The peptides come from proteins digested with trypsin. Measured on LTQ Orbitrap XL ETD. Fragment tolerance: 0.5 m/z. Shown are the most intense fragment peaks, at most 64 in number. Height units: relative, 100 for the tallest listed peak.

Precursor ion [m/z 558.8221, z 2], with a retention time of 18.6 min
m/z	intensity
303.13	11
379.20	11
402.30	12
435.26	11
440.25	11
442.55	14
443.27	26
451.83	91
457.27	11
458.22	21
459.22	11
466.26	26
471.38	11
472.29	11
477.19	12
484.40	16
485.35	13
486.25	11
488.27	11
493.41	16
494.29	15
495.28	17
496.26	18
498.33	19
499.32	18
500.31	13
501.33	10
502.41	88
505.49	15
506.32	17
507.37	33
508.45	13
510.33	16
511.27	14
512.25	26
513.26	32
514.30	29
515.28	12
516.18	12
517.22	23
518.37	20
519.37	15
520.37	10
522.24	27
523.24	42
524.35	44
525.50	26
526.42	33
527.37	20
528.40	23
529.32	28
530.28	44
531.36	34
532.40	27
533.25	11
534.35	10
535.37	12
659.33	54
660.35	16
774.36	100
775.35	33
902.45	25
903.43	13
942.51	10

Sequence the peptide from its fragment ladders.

Neutral precursor mass: 1115.630 Da, from m/z 558.8221 at charge 2+.

Reading from the C-terminal end, the y series starts at water plus a proton (19.018):
y2 303.13: +284.11 = a gap that could be F + H, or H + M(+15.99), or K/Q + R
y3 402.30: +99.17 = V
y4 530.28: +127.98 = K/Q
y5 659.33: +129.05 = E
y6 774.36: +115.03 = D
y7 902.45: +128.09 = K/Q
Step from the final y ion to the whole peptide (MH+): 214.19 = a gap that could be D + V, or L/I + T

Reading from the N-terminal end, the b series starts at a proton (1.007):
b(n) 458.22: +457.21 = a gap (residues unknown)
b(n) 942.51: +484.29 = a gap (residues unknown)
Delta (MH+ - H2O - last b): 156.12 = R

b 942.51 plus y 303.13 differs from the neutral mass plus two protons by 128.00 = K/Q

Combined: [214.19](K/Q)DE(K/Q)V(K/Q)R. These steps give only the mass of each gap.

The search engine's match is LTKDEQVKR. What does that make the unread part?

214.19 Da is LT, whose residues add up to 214.132.
Its calculated mass is 1115.630 Da, and the precursor gives 1115.630.

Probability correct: 99%
Fragment assignments: [(303.13, "y(2)"), (402.30, "y(3)"), (530.28, "y(4)"), (659.33, "y(5)"), (774.36, "y(6)"), (902.45, "y(7)"), (451.83, "y(7)++"), (502.41, "y(8)++"), (458.22, "b(4)"), (942.51, "b(8)"), (440.25, "b(4)-H2O"), (660.35, "y(5) iso1"), (775.35, "y(6) iso1"), (903.43, "y(7) iso1")]